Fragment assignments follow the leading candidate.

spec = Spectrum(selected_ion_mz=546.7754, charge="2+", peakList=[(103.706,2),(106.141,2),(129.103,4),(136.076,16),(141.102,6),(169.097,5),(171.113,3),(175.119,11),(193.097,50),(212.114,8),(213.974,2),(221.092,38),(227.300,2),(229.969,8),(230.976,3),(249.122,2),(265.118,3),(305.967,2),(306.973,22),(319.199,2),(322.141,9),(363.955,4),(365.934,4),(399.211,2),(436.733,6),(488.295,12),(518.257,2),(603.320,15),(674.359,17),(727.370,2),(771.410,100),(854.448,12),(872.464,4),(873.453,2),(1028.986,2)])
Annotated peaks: 175.119 is y1; 488.295 is y4; 603.320 is y5; 674.359 is y6; 771.410 is y7; 872.464 is y8; 436.733 is y8^2; 221.092 is b2; 322.141 is b3; 854.448 is y8-H2O; 193.097 is a2; 141.102 is internal PA-CO; 169.097 is internal PA; 265.118 is internal YT; 136.076 is Imm-Y
Rank 1: GYTPADANKR
P(correct): 0.99
Runners-up: none found
Matched intensity: 79%
Backbone bonds with an ion: 6 of 9
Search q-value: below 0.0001
Species: Bacillus subtilis
Neutral mass: 1091.536 Da

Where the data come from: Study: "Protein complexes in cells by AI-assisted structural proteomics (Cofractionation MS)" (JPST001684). The sample derives from Bacillus subtilis subsp. subtilis str. 168. The sample: strain: 168. Enzyme used for proteolysis: trypsin. The measurements were made on Q Exactive.